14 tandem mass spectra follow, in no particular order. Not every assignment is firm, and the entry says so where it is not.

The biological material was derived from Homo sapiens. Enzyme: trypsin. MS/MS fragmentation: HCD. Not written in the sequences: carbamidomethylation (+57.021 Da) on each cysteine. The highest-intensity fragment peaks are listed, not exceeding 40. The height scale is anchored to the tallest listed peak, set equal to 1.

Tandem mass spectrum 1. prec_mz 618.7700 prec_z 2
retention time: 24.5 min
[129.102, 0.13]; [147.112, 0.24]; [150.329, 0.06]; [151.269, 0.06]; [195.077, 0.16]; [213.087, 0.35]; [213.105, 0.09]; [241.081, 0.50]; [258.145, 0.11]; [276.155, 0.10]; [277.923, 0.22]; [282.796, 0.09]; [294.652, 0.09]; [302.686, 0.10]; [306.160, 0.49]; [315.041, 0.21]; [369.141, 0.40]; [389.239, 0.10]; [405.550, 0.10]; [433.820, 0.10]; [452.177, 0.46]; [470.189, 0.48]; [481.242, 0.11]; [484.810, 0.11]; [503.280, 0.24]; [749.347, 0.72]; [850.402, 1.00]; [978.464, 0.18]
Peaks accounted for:
m/z 147.11: y1
m/z 276.16: y2
m/z 389.24: y3
m/z 503.28: y4
m/z 749.35: y6
m/z 850.40: y7
m/z 978.46: y8
m/z 129.10: y1-H2O
m/z 258.15: y2-H2O
m/z 241.08: b2-H2O
m/z 369.14: b3-H2O
m/z 470.19: b4-H2O
Top candidate: EQ[+0.9840]QTMDNLEK [90%]
PTMs: deamidation on Q2 | Monoisotopic mass: 1235.5340 Da | Precursor mass error: -6.9 ppm

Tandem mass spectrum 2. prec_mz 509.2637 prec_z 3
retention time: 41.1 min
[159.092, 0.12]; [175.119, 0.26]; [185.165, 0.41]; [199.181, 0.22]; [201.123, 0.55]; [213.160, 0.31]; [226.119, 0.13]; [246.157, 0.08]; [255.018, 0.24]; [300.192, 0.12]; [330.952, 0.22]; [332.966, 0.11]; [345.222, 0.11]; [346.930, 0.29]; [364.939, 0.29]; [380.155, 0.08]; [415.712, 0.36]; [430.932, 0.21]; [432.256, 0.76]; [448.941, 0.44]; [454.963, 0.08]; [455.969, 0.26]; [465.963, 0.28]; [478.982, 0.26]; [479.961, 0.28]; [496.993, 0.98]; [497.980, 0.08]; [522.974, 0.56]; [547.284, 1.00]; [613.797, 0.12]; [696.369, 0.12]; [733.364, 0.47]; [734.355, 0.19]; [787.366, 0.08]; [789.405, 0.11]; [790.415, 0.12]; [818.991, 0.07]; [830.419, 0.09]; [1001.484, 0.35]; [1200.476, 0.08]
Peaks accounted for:
m/z 175.12: y1
m/z 246.16: y2
m/z 345.22: y3
m/z 432.26: y4
m/z 547.28: y5
m/z 733.36: y6
m/z 830.42: y7
m/z 415.71: y7²⁺
m/z 1001.48: y10
m/z 613.80: y12²⁺
m/z 213.16: b2
m/z 300.19: b3
m/z 696.37: b8
m/z 185.17: a2
m/z 201.12: int LS
m/z 226.12: int PQ
m/z 159.09: imm(W)
Top candidate: VLSPQGGGPWDSVAR [99%]
PTMs: none | Monoisotopic mass: 1524.7685 Da | Precursor mass error: +0.5 ppm

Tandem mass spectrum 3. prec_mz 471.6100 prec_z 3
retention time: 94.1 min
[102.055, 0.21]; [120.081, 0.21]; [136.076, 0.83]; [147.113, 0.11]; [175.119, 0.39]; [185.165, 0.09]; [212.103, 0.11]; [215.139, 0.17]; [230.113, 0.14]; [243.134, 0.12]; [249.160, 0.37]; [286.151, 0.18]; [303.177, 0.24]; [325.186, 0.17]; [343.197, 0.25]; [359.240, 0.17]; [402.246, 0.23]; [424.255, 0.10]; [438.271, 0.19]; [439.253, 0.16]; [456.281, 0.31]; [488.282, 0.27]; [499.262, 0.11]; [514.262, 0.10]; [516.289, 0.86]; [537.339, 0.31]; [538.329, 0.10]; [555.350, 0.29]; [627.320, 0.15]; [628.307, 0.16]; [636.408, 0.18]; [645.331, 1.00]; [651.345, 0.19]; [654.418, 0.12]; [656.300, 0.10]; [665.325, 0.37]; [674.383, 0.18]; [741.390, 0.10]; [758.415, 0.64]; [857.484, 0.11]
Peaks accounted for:
m/z 175.12: y1
m/z 303.18: y2
m/z 402.25: y3
m/z 516.29: y4
m/z 645.33: y5
m/z 758.42: y6
m/z 857.48: y7
m/z 230.11: b2
m/z 343.20: b3
m/z 456.28: b4
m/z 555.35: b5
m/z 654.42: b6
m/z 286.15: y2-NH3
m/z 499.26: y4-NH3
m/z 627.32: y5-H2O
m/z 628.31: y5-NH3
m/z 741.39: y6-NH3
m/z 212.10: b2-H2O
m/z 325.19: b3-H2O
m/z 438.27: b4-H2O
m/z 439.25: b4-NH3
m/z 537.34: b5-H2O
m/z 636.41: b6-H2O
m/z 215.14: int TI
m/z 243.13: int LE
m/z 102.06: imm(E)
Top candidate: QTIIVVLENVQR picked at isotope +1 [90%]
PTMs: none | Monoisotopic mass: 1410.8195 Da

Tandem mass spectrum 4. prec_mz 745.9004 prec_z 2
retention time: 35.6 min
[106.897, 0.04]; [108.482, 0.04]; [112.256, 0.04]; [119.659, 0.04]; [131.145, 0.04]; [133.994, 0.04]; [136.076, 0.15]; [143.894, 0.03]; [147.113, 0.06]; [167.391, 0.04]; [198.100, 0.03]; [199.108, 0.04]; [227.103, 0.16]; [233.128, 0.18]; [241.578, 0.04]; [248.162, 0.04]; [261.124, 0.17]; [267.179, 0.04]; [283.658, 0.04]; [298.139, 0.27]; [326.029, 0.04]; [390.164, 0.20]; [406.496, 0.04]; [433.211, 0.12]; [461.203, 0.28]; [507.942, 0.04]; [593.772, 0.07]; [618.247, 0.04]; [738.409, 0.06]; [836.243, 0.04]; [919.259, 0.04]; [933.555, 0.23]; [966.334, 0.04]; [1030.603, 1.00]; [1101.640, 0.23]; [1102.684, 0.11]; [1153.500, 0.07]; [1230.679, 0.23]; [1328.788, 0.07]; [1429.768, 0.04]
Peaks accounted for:
m/z 147.11: y1
m/z 248.16: y2
m/z 933.56: y8
m/z 1030.60: y9
m/z 1101.64: y10
m/z 1230.68: y11
m/z 261.12: b2
m/z 390.16: b3
m/z 461.20: b4
m/z 233.13: a2
m/z 433.21: a4
m/z 199.11: int PE-CO
m/z 227.10: int PE
m/z 298.14: int PEA
m/z 136.08: imm(Y)
Top candidate: YPEAPPSVRFVTK [99%]
PTMs: none | Monoisotopic mass: 1489.7929 Da | Precursor mass error: -4.5 ppm

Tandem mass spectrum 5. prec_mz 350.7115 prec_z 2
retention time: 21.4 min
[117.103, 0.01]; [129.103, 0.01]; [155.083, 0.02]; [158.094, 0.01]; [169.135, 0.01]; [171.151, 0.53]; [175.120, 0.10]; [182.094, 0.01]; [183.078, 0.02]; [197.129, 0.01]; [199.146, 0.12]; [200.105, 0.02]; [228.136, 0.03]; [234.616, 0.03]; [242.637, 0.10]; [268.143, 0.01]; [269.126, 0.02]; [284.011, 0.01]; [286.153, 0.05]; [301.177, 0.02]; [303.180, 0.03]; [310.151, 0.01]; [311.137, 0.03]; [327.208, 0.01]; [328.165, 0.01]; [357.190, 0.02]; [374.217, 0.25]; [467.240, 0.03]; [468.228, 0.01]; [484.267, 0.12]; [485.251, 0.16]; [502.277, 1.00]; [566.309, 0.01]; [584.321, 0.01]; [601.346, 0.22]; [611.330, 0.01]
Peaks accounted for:
m/z 175.12: y1
m/z 303.18: y2
m/z 374.22: y3
m/z 502.28: y4
m/z 601.35: y5
m/z 301.18: y5²⁺
m/z 199.15: b2
m/z 327.21: b3
m/z 158.09: y1-NH3
m/z 286.15: y2-NH3
m/z 357.19: y3-NH3
m/z 484.27: y4-H2O
m/z 485.25: y4-NH3
m/z 584.32: y5-NH3
m/z 171.15: a2
m/z 200.11: int QA
m/z 228.14: int VQ
m/z 328.17: int QAQ
Top candidate: VVQAQR [99%]
PTMs: none | Monoisotopic mass: 699.4028 Da | Precursor mass error: +8.1 ppm

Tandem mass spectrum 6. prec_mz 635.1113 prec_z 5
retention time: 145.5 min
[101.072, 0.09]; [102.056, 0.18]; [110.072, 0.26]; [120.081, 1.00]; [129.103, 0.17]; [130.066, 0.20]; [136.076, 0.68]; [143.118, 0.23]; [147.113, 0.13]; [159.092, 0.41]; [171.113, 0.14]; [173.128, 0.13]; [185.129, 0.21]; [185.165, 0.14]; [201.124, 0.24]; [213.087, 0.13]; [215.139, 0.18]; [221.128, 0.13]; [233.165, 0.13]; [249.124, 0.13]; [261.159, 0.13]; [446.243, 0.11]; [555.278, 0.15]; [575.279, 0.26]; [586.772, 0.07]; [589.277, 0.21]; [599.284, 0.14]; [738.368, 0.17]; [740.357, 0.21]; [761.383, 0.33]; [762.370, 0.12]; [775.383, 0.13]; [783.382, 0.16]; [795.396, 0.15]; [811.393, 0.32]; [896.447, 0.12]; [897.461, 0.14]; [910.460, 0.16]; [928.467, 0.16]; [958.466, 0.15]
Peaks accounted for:
m/z 147.11: y1
m/z 555.28: y5
m/z 740.36: y7
m/z 811.39: y8
m/z 910.46: y9
m/z 928.47: b9
m/z 586.77: b11²⁺
m/z 129.10: y1-H2O
m/z 101.07: imm(Q)
m/z 102.06: imm(E)
m/z 110.07: imm(H)
m/z 120.08: imm(F)
m/z 136.08: imm(Y)
Top candidate: FGAFHSPALEDADFDGKPM[+15.9949]VLVAGQYSTGK [60%]

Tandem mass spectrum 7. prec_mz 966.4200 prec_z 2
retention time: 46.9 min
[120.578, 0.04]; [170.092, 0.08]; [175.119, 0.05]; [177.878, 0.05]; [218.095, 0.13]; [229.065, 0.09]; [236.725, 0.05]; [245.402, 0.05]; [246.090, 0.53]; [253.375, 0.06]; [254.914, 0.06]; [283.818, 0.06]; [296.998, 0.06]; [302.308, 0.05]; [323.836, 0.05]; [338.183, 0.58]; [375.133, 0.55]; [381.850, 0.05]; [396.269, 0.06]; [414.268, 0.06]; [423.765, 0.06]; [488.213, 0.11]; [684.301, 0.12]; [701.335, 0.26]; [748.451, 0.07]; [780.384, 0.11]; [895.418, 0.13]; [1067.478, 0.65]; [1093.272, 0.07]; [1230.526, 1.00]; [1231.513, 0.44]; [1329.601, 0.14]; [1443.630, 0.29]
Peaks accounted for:
m/z 175.12: y1
m/z 338.18: y2
m/z 780.38: y6
m/z 895.42: y7
m/z 1067.48: y9
m/z 1230.53: y10
m/z 1329.60: y11
m/z 1443.63: y12
m/z 246.09: b2
m/z 375.13: b3
m/z 488.21: b4
m/z 701.34: b6
m/z 229.07: b2-NH3
m/z 684.30: b6-NH3
m/z 218.10: a2
Top candidate: NMELNVYGDDVEVDYR picked at isotope +1 [85%]
PTMs: none | Monoisotopic mass: 1929.8415 Da

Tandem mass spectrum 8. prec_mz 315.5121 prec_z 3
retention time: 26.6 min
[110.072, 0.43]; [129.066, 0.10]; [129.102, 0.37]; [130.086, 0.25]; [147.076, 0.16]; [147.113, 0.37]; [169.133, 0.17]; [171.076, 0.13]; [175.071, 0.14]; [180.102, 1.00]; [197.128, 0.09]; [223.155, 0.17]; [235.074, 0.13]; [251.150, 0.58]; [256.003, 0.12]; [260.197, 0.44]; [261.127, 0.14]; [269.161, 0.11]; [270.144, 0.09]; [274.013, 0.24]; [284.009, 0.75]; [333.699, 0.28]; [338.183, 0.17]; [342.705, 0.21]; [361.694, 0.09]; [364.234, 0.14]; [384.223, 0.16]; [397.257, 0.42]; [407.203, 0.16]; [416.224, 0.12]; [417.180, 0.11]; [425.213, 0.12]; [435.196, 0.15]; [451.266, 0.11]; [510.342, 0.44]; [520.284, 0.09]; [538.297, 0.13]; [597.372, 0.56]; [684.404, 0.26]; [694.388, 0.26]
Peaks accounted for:
m/z 147.11: y1
m/z 260.20: y2
m/z 397.26: y3
m/z 510.34: y4
m/z 597.37: y5
m/z 684.40: y6
m/z 342.71: y6²⁺
m/z 416.22: y7²⁺
m/z 261.13: b2
m/z 129.10: y1-H2O
m/z 130.09: y1-NH3
m/z 333.70: y6-H2O²⁺
m/z 384.22: y7-CH4SO²⁺
m/z 197.13: b2-CH4SO
m/z 417.18: b4-H2O
m/z 147.08: int SS-CO
m/z 175.07: int SS
m/z 223.16: int LH-CO
m/z 235.07: int M[+15.9949]S
m/z 251.15: int LH
m/z 338.18: int SLH
m/z 364.23: int LHL
m/z 425.21: int SSLH
m/z 451.27: int SLHL
m/z 110.07: imm(H)
Top candidate: LM[+15.9949]SSLHLK [99%]
PTMs: oxidation on M2 | Monoisotopic mass: 943.5161 Da | Precursor mass error: -1.7 ppm

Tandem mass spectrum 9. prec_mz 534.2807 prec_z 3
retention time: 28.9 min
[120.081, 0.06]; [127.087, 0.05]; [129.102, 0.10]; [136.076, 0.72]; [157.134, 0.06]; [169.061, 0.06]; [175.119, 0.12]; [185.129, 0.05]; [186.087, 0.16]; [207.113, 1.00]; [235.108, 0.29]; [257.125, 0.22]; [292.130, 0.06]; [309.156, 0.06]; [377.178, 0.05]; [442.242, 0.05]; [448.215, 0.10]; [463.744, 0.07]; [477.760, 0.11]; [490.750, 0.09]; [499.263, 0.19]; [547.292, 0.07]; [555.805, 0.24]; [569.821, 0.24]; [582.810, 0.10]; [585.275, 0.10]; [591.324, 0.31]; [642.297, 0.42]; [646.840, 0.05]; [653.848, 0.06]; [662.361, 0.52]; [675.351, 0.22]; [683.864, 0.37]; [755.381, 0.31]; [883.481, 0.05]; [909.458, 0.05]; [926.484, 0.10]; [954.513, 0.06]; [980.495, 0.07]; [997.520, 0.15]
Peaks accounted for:
m/z 175.12: y1
m/z 377.18: y3
m/z 448.22: y4
m/z 585.28: y5
m/z 642.30: y6
m/z 755.38: y7
m/z 926.48: y8
m/z 463.74: y8²⁺
m/z 997.52: y9
m/z 499.26: y9²⁺
m/z 555.81: y10²⁺
m/z 591.32: y11²⁺
m/z 683.86: y13²⁺
m/z 235.11: b2
m/z 292.13: b3
m/z 675.35: b7
m/z 909.46: y8-NH3
m/z 980.50: y9-NH3
m/z 490.75: y9-NH3²⁺
m/z 547.29: y10-NH3²⁺
m/z 582.81: y11-NH3²⁺
m/z 646.84: y12-NH3²⁺
m/z 207.11: a2
m/z 157.13: int AL-CO
m/z 185.13: int AL
m/z 186.09: int GQ
m/z 257.13: int GQA
m/z 136.08: imm(Y)
Top candidate: AYGQALAK[+43.0058]LGHASDR [99%]
PTMs: carbamylation on K8 | Monoisotopic mass: 1599.8118 Da | Precursor mass error: +5.3 ppm

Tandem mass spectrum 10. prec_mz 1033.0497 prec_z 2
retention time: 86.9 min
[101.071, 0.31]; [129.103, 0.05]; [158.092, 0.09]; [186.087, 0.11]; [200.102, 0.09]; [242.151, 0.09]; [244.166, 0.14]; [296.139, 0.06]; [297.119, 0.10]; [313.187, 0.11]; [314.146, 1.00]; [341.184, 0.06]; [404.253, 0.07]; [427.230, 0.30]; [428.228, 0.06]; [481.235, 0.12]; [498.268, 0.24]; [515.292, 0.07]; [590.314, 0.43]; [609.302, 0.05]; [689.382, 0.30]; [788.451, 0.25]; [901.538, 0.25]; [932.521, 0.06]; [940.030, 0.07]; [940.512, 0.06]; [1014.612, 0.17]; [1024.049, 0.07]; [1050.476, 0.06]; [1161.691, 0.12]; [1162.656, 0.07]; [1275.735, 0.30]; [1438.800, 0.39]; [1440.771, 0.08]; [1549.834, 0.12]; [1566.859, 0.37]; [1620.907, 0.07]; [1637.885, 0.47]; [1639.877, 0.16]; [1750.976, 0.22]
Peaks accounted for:
m/z 404.25: y3
m/z 590.31: y5
m/z 689.38: y6
m/z 788.45: y7
m/z 901.54: y8
m/z 1014.61: y9
m/z 1161.69: y10
m/z 1275.74: y11
m/z 1438.80: y12
m/z 1566.86: y13
m/z 1637.89: y14
m/z 1750.98: y15
m/z 940.03: y16²⁺
m/z 186.09: b2
m/z 314.15: b3
m/z 427.23: b4
m/z 498.27: b5
m/z 129.10: y1-H2O
m/z 1549.83: y13-NH3
m/z 296.14: b3-H2O
m/z 297.12: b3-NH3
m/z 481.24: b5-NH3
m/z 609.30: b6-NH3
m/z 158.09: a2
m/z 1024.05: p-NH3²⁺
m/z 200.10: int AQ
m/z 242.15: int QL
m/z 313.19: int AQL
m/z 101.07: imm(Q)
Top candidate: NAQLAQYNFILVVGEKEK picked at isotope +1 [90%]
PTMs: none | Monoisotopic mass: 2063.1051 Da

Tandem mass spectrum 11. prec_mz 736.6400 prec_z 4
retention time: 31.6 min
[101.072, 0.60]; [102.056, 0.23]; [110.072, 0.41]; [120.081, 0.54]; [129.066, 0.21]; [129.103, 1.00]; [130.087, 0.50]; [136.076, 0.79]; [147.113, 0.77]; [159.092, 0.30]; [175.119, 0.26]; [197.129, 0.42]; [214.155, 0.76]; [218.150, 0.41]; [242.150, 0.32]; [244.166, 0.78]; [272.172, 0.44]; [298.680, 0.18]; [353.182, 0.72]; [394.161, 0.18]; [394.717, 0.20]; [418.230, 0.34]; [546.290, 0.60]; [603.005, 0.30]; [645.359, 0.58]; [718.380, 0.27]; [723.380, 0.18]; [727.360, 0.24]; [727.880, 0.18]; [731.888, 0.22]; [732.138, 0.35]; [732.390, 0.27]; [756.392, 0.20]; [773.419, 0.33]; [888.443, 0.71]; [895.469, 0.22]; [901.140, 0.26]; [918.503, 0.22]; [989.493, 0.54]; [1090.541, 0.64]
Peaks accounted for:
m/z 147.11: y1
m/z 218.15: y2
m/z 418.23: y4
m/z 546.29: y5
m/z 645.36: y6
m/z 773.42: y7
m/z 888.44: y8
m/z 989.49: y9
m/z 1090.54: y10
m/z 901.14: y25³⁺
m/z 242.15: b2
m/z 129.10: y1-H2O
m/z 130.09: y1-NH3
m/z 756.39: y7-NH3
m/z 353.18: b3-NH3
m/z 918.50: b17-NH3²⁺
m/z 101.07: a1
m/z 214.16: a2
m/z 731.89: p-H2O⁴⁺
m/z 732.14: p-NH3⁴⁺
m/z 102.06: imm(E)
m/z 159.09: imm(W)
m/z 732.39: p-NH3⁴⁺ iso1
Top candidate: QIQVSWLREGKQVGSGVTTDQVQAEAK picked at isotope +1 [65%] or QIQVSWLREGKQ[+0.9840]VGSGVTTDQVQAEAK [10%] or QIQ[+0.9840]VSWLREGKQVGSGVTTDQVQAEAK [10%]

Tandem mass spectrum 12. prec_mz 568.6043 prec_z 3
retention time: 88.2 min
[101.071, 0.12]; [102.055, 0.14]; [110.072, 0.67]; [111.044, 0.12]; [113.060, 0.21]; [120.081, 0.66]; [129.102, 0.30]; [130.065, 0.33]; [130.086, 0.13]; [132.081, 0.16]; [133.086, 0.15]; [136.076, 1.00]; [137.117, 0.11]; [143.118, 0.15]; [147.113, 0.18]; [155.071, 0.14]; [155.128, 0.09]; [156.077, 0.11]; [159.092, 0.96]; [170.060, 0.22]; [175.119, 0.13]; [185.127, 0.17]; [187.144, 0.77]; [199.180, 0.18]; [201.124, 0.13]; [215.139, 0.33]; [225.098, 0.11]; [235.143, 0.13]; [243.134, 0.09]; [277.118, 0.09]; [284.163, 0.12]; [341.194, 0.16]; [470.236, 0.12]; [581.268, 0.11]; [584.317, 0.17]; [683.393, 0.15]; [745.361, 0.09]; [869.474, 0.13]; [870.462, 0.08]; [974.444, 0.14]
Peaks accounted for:
m/z 147.11: y1
m/z 341.19: y3
m/z 470.24: y4
m/z 745.36: y6
m/z 974.44: y8
m/z 129.10: y1-H2O
m/z 130.09: y1-NH3
m/z 581.27: y5-NH3
m/z 101.07: imm(Q)
m/z 102.06: imm(E)
m/z 110.07: imm(H)
m/z 120.08: imm(F)
m/z 159.09: imm(W)
Top candidate: WSTIIENN[+0.9840]FQEGHK [50%] or WSTIIEN[+0.9840]NFQEGHK [40%]

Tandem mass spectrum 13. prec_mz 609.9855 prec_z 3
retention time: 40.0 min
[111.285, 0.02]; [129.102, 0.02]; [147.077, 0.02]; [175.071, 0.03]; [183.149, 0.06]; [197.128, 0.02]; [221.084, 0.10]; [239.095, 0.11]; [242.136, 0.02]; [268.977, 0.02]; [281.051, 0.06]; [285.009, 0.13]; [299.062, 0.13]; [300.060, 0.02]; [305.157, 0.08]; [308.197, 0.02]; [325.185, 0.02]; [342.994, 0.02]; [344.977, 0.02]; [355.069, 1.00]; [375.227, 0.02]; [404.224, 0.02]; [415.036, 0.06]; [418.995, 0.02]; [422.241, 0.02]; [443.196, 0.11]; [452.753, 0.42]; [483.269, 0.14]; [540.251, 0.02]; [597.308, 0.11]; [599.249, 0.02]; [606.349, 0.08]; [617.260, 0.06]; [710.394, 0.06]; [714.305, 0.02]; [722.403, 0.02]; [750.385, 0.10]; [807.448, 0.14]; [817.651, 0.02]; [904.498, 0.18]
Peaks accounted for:
m/z 483.27: y5
m/z 242.14: y5²⁺
m/z 597.31: y6
m/z 710.39: y7
m/z 807.45: y8
m/z 404.22: y8²⁺
m/z 904.50: y9
m/z 452.75: y9²⁺
m/z 606.35: y12²⁺
m/z 175.07: b2
m/z 617.26: b6
m/z 714.31: b7
m/z 599.25: b6-H2O
m/z 147.08: a2
m/z 308.20: int PPL
m/z 325.19: int PIN
m/z 422.24: int PPIN
m/z 443.20: int PPTM[+15.9949]
m/z 540.25: int PPTM[+15.9949]P
Top candidate: SSPPTM[+15.9949]PPLPPINPGGPR [90%]
PTMs: oxidation on M6 | Monoisotopic mass: 1826.9349 Da | Precursor mass error: -0.1 ppm

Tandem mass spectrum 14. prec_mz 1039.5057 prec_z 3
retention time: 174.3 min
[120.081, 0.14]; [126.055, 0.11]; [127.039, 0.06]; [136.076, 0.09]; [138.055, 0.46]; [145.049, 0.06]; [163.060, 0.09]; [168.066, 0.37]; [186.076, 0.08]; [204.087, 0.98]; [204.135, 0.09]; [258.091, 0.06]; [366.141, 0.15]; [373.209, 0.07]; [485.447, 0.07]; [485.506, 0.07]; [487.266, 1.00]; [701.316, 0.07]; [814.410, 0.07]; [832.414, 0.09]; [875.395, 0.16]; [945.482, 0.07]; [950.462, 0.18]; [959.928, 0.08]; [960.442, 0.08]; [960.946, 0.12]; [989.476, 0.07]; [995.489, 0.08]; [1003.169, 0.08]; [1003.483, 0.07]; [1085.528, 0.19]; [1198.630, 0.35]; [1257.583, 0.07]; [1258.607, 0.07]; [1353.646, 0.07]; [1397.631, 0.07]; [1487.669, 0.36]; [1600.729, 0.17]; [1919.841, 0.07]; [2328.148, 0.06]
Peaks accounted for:
m/z 204.14: y2
m/z 487.27: y4
m/z 959.93: y17²⁺
m/z 875.40: b8
m/z 1085.53: b10
m/z 1198.63: b11
m/z 1257.58: b23-NH3²⁺
m/z 120.08: imm(F)
Top candidate: FFDVHAGTPLLPCSSTENSNEVQVPWGK [60%]